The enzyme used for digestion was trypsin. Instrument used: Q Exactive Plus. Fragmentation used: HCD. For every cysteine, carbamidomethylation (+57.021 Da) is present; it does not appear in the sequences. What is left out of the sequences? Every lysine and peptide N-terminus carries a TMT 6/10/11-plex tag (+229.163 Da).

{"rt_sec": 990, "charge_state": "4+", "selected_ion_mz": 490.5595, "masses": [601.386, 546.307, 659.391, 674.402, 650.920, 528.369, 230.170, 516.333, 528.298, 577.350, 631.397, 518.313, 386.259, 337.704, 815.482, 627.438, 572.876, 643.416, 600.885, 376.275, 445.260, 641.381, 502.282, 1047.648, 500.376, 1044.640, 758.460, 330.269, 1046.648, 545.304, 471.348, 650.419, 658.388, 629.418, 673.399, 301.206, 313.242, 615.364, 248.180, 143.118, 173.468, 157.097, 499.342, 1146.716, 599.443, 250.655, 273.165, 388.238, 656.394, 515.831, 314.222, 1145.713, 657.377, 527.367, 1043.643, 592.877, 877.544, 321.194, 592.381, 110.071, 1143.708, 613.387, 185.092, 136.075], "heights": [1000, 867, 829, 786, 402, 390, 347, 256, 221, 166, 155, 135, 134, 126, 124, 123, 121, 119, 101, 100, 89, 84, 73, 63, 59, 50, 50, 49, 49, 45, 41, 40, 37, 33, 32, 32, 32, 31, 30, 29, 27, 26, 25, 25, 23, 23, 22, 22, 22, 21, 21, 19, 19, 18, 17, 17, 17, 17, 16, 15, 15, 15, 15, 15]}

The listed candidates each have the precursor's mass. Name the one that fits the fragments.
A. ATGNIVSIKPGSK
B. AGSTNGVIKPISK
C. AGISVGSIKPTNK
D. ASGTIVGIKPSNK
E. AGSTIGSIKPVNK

It's D: ASGTIVGIKPSNK. Count the b and y ions that match: 2 for A, 4 for B, 2 for C, 16 for D and 7 for E.

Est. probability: 99%
Annotation: 157.097 (int. VG), 185.092 (int. PS), 230.170 (whole tag), 301.206 (b1), 337.704 (y4++), 376.275 (y1), 388.238 (b2), 445.260 (b3), 471.348 (int. IK), 516.333 (y5++), 518.313 (a4), 528.298 (b4-H2O), 528.369 (int. GIK), 546.307 (b4), 572.876 (y6++), 577.350 (y3), 592.381 (y7-H2O++), 592.877 (y7-NH3++), 601.386 (y7++), 627.438 (int. VGIK), 631.397 (a5), 641.381 (b5-H2O), 643.416 (b9++), 650.920 (y8++), 656.394 (y4-H2O), 657.377 (y4-NH3), 659.391 (b5), 674.402 (y4), 758.460 (b6), 815.482 (b7)